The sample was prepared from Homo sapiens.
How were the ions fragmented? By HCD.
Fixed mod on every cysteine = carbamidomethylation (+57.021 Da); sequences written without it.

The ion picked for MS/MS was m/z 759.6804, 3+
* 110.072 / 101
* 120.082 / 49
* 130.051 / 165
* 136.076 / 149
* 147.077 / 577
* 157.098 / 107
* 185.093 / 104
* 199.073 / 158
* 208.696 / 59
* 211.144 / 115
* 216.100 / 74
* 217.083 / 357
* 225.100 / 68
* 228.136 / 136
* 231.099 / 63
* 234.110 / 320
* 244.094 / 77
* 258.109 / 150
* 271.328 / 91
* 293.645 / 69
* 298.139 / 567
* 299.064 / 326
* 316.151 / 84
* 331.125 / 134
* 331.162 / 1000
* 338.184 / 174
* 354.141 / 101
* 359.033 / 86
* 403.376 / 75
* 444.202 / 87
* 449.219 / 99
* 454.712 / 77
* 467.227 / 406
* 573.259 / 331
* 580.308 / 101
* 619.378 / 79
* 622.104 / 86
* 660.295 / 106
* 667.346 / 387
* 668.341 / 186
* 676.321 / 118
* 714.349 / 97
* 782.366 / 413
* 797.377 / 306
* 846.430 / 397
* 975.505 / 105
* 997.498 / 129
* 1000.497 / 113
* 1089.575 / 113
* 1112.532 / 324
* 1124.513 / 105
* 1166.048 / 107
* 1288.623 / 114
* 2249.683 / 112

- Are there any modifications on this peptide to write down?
  No, nothing to report.

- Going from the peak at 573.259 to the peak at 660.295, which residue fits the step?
  The match is serine (S): gap 87.036, residue mass 87.032.

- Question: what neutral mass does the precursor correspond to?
  The calculation (m/z − 1.00728) × 3 returns 2276.019 Da.

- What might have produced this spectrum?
  DTVQESYENVDSLESHIPSQ [99%]

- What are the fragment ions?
  y1 +Q	147.077
y2 +S	234.110
y3 +P	331.162
y6 +SHI	668.341
y7 +E	797.377
y9 +SL	997.498
y10 +D	1112.532
b2 +DT	217.083
b3 +V	316.151
b5 +QE	573.259
b6 +S	660.295
y1-17	130.051
y2-18	216.100
b2-18	199.073
b3-18	298.139
int(PS-28)	157.098
int(PS)	185.093
int(IP)	211.144
int(SH)	225.100
int(VQ)	228.136
int(EN)	244.094
int(QE)	258.109
int(SHI)	338.184
int(ESH)	354.141
int(LESH)	467.227
imm(H)	110.072
imm(Y)	136.076